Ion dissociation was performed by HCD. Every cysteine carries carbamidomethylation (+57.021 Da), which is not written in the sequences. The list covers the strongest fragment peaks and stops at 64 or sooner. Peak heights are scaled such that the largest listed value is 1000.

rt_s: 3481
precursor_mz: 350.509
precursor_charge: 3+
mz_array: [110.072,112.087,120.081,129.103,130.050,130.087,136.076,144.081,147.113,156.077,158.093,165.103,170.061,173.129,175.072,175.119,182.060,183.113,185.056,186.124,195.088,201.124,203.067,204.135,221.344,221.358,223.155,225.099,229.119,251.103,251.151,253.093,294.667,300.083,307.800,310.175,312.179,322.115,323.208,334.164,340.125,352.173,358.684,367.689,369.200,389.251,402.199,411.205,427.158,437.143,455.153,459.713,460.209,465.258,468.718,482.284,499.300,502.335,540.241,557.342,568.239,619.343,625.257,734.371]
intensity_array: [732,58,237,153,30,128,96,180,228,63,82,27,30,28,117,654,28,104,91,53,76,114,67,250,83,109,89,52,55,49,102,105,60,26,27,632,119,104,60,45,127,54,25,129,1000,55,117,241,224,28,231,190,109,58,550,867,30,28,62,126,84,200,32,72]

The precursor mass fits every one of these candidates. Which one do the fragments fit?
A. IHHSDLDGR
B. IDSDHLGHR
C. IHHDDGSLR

Choose B, IDSDHLGHR. Matched b and y ions per candidate: 4 for A, 12 for B and 3 for C.

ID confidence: very strong, 99%
Ions assigned:
ion	m/z
y3	369.200
y4	482.284
imm H	110.072
y1	175.119
y5^2	310.175
y8^2	468.718
y7^2	411.205
internal DSDH	455.153
y5	619.343
y8-18^2	459.713
y6^2	367.689
internal SDH	340.125
y2	312.179
internal DS-28	175.072
y7-18^2	402.199
a2	201.124
y8-17^2	460.209
internal DH	253.093
internal SDH-18	322.115
internal HL	251.151
internal DS-18	185.056
internal HL-28	223.155
b5	568.239
y1-17	158.093
internal GH	195.088
y6	734.371
internal DS	203.067
a5	540.241
imm R-17	112.087
y4-17	465.258
b2	229.119
y3-17	352.173
internal DH-28	225.099
y6-18^2	358.684